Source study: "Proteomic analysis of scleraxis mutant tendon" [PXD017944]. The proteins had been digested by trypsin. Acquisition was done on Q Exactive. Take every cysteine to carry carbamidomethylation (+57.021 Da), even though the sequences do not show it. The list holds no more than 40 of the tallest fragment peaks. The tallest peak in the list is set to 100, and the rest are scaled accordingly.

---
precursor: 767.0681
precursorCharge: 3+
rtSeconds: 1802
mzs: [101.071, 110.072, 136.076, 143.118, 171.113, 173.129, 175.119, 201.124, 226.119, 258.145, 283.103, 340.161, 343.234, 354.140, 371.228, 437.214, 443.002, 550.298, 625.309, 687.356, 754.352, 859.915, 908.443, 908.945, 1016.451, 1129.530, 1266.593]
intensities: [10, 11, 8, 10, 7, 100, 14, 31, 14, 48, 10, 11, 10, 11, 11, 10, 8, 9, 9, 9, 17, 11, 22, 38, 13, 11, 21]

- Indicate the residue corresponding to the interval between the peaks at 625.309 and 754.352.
  It works out to 129.043, which fits glutamate (E) (residue mass 129.043).

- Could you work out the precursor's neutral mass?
  That works out to 2298.182 Da: (m/z − 1.00728) × 3.

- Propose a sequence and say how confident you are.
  {"TVGLLPPQNIHIFDEWYTR": 0.99}

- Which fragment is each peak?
  101.071 is immonium Q, 110.072 is immonium H, 136.076 is immonium Y, 143.118 is GL-CO internal, 171.113 is GL internal, 173.129 is a2, 175.119 is y1, 201.124 is b2, 226.119 is PQ internal, 258.145 is b3, 340.161 is PQN internal, 343.234 is a4, 371.228 is b4, 437.214 is PPQN internal, 550.298 is PPQNI internal, 625.309 is y4, 687.356 is PPQNIH internal, 754.352 is y5, 859.915 is y13++, 908.443 is y14++, 908.945 is y14++ isotope, 1016.451 is y7, 1129.530 is y8, 1266.593 is y9

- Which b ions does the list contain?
  b2, b3 and b4.

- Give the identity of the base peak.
  Ion a2 is the peak at m/z 173.129: the first 2 residues (TV), charge 1+, minus CO.